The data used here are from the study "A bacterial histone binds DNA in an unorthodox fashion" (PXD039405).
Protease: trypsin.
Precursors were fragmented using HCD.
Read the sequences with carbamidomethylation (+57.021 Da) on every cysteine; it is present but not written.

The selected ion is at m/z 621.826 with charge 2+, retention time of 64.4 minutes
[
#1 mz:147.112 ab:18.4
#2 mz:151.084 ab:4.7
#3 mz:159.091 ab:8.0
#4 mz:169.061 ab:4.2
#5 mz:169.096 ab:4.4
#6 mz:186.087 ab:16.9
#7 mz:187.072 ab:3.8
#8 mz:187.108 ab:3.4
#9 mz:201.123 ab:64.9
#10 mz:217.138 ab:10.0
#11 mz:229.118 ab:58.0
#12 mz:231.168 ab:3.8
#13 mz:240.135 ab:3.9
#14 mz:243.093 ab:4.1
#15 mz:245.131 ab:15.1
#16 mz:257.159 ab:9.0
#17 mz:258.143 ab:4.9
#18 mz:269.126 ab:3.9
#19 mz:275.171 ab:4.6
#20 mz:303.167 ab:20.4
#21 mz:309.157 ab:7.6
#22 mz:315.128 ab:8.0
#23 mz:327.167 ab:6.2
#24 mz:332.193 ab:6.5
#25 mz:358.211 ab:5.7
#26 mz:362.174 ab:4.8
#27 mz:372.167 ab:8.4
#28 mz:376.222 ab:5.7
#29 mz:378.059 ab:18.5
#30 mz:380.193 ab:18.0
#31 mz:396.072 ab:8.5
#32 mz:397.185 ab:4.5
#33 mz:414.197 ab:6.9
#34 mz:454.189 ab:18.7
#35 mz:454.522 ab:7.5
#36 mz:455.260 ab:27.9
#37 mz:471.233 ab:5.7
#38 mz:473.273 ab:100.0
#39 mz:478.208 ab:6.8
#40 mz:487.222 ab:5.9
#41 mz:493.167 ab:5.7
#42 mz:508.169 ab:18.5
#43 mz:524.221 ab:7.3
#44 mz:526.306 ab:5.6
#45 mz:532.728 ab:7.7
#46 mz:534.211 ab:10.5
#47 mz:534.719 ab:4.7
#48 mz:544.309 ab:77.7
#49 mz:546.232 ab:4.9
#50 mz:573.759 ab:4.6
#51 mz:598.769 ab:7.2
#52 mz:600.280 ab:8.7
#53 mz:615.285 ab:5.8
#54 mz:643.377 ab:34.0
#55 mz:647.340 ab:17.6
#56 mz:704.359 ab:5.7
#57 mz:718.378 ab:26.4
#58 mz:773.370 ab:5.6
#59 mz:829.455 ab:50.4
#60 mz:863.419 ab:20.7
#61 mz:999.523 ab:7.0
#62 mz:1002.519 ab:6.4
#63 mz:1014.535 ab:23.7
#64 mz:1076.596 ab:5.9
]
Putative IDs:
* VEGQWVAPTQK (99%)
PTMs: none
Bonds covered: 8 of 10
Source protein: DUF4340 domain-containing protein (Bd1026, Q6MP40)
Position in protein: 202-212
Matched peaks:
- 473.273: y4
- 544.309: y5
- 201.123: a2
- 229.118: b2
- 829.455: y7
- 643.377: y6
- 455.260: y4-H2O
- 1014.535: y9
- 147.112: y1
- 186.087: internal GQ
- 257.159: y2-H2O
- 600.280: b5
- 372.167: internal GQW
- 159.091: W immonium
- 315.128: internal EGQ
- 309.157: internal PTQ-H2O
- 414.197: b4
- 327.167: internal PTQ
- 376.222: y3
- 471.233: internal GQWV
- 358.211: y3-H2O
- 258.143: a3
- 275.171: y2
- 169.096: internal AP
- 169.061: internal EG-H2O
- 187.072: internal EG